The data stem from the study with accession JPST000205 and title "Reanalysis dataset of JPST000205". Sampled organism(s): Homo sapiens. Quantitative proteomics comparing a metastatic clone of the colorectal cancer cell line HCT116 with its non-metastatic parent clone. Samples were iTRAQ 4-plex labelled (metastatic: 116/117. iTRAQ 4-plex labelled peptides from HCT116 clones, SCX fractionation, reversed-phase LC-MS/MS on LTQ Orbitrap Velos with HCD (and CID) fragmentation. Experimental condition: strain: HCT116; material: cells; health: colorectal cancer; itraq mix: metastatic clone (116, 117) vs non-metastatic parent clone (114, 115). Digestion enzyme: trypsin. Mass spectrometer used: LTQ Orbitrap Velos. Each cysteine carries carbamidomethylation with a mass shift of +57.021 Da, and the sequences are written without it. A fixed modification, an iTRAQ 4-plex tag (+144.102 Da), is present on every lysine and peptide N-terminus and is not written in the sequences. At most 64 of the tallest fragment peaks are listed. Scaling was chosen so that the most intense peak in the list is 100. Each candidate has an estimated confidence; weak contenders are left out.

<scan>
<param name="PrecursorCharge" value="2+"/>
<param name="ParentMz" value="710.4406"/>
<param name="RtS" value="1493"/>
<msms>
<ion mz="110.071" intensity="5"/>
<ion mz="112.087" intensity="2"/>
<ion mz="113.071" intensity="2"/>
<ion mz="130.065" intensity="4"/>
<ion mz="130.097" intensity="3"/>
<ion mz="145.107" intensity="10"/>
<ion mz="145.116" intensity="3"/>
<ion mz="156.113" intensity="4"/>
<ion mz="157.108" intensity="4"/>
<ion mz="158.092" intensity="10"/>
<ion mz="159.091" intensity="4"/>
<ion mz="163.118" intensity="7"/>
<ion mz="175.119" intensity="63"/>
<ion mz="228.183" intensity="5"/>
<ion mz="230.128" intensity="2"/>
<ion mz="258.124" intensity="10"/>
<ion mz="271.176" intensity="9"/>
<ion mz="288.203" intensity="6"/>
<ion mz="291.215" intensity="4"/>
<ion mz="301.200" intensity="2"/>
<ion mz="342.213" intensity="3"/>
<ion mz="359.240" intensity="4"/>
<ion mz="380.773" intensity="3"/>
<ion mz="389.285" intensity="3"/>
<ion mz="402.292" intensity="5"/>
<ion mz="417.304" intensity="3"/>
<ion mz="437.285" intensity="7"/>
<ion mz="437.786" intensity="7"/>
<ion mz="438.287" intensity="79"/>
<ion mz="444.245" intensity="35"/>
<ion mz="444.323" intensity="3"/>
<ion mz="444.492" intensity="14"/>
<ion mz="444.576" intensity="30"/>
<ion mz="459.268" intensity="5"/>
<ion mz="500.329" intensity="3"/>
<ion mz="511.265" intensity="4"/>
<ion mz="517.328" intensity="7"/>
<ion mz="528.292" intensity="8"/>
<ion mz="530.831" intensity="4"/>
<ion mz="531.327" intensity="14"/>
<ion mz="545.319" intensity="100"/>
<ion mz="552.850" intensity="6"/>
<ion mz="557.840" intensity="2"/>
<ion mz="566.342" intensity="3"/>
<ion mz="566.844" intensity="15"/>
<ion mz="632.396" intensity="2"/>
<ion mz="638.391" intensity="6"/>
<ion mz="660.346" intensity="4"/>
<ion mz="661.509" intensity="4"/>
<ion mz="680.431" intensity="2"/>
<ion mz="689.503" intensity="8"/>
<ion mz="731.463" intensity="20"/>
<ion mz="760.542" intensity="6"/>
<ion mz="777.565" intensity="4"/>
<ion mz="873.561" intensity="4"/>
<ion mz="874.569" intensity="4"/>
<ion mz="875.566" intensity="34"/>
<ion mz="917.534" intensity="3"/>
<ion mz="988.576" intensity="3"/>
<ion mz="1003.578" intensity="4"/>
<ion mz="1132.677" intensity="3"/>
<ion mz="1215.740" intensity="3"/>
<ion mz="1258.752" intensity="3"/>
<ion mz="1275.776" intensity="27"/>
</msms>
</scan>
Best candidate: KKADWALR - 99%
Formula: C57[13C]9H110N17[15N]3O14 | Theoretical neutral mass: 1418.8723 Da | Cleavages seen: 7 of 7 | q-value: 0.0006 | Order not shown by the fragments: none
Identified fragments: 175.119: y1, 288.203: y2, 359.240: y3, 545.319: y4, 660.346: y5, 1003.578: y7, 417.304: b1, 689.503: b2, 760.542: b3, 875.566: b4, 438.287: b4^2+, 531.327: b5^2+, 1132.677: b6, 566.844: b6^2+, 157.108: y1-H2O, 158.092: y1-NH3, 271.176: y2-NH3, 342.213: y3-NH3, 528.292: y4-NH3, 557.840: b6-H2O^2+, 661.509: a2, 230.128: int. WA-CO, 258.124: int. WA, 459.268: int. KAD, 112.087: immonium R-NH3, 159.091: immonium W